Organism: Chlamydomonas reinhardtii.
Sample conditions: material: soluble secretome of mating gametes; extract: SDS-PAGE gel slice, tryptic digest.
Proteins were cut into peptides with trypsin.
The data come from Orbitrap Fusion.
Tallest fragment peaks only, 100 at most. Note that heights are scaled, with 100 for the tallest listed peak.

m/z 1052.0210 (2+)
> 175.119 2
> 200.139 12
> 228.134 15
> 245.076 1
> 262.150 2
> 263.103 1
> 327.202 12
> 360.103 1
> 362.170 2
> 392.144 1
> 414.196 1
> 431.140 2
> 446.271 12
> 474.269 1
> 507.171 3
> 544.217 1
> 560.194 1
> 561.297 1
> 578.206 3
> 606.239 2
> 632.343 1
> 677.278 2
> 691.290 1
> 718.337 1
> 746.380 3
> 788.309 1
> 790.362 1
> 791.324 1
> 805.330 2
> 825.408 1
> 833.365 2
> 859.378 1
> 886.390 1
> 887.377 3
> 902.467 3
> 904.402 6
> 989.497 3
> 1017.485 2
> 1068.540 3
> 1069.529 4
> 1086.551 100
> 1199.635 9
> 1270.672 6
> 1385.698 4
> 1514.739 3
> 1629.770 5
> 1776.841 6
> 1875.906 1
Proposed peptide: unknown